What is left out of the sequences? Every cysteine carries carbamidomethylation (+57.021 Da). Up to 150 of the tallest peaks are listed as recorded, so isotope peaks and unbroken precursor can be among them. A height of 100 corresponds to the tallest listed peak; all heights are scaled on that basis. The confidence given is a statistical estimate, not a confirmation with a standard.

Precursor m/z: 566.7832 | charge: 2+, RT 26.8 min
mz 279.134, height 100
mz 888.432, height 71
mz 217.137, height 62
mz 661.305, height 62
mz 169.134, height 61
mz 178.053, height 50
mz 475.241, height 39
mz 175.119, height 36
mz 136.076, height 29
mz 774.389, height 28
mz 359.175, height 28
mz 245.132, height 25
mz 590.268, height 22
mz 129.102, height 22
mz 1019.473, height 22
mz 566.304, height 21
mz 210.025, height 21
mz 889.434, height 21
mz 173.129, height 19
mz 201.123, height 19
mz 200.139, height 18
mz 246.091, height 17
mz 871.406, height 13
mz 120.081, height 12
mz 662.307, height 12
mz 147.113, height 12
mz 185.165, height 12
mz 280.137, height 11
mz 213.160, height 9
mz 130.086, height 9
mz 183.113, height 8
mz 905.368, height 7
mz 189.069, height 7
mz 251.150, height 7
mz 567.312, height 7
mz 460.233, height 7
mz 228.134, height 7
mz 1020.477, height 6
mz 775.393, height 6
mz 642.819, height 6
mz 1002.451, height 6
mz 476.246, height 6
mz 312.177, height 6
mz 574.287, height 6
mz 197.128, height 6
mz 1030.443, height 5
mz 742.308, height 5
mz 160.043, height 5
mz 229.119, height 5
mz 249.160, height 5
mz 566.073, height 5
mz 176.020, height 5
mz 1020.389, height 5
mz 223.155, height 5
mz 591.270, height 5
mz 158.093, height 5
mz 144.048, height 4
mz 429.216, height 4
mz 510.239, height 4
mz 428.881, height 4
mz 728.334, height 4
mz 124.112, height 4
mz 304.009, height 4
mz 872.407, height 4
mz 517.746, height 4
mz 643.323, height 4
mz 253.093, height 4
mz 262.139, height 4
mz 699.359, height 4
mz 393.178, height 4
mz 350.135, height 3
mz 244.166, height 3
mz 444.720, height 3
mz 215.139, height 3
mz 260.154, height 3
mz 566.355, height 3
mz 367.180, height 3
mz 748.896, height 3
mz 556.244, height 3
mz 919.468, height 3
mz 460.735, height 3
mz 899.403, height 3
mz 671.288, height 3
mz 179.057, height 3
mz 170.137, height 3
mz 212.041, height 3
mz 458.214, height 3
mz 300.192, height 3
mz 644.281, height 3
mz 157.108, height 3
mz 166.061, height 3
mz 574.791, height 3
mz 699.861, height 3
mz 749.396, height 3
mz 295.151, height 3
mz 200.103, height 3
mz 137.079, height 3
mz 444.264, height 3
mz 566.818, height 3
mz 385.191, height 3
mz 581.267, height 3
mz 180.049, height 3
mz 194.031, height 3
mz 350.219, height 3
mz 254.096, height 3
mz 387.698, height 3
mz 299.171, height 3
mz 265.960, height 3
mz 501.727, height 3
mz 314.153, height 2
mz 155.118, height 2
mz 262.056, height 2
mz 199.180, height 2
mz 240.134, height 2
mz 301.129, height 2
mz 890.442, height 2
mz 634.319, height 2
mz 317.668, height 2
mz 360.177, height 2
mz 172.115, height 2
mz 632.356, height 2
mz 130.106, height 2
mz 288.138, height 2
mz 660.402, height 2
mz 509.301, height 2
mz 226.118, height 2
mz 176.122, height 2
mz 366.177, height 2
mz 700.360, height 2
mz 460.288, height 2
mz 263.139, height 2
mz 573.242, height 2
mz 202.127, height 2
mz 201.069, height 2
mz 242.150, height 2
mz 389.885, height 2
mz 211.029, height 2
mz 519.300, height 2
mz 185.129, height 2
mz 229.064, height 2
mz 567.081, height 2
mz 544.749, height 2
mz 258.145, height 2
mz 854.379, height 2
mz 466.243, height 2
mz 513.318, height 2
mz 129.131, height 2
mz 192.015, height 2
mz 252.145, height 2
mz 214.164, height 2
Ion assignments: 175.119: y1 +R; 312.177: y2 +H; 475.241: y3 +Y; 590.268: y4 +D; 661.305: y5 +A; 774.389: y6 +L; 387.698: y6^2; 888.432: y7 +N; 444.720: y7^2; 1019.473: y8 +M; 510.239: y8^2; 245.132: b2 +IM; 359.175: b3 +N; 157.108: y1-18; 158.093: y1-17; 295.151: y2-17; 458.214: y3-17; 573.242: y4-17; 644.281: y5-17; 871.406: y7-17; 1002.451: y8-17; 501.727: y8-17^2; 217.137: a2; 185.129: int(LA); 200.139: int(NL-28); 228.134: int(NL); 246.091: int(MN); 299.171: int(NLA); 301.129: int(YH); 350.135: int(ADY); 136.076: imm(Y); 137.079: imm(Y) M+1; 176.122: y1 M+1; 360.177: b3 M+1; 476.246: y3 M+1; 591.270: y4 M+1; 662.307: y5 M+1; 775.393: y6 M+1; 872.407: y7-17 M+1; 889.434: y7 M+1; 890.442: y7 M+2; 1020.477: y8 M+1
Call: IMNLADYHR
Conf.: 99%
Runners-up: none
Share of listed intensity explained: 47%; Cleavages seen: 8 of 8; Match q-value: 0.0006; Protein: KH domain-containing protein 3 (KHDC3L, Q587J8); Taxon: Homo sapiens; Stretches of unproven order: none

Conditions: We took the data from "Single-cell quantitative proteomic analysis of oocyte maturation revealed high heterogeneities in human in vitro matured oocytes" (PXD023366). Organism: Homo sapiens. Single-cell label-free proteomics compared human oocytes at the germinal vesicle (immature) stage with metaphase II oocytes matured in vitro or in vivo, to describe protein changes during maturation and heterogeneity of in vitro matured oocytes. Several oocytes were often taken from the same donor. Conditions of this sample: material: oocyte (single cell); time: germinal vesicle stage; treatment: none (immature). Protein digestion was performed with trypsin. Data were collected with HCD fragmentation on Q Exactive HF.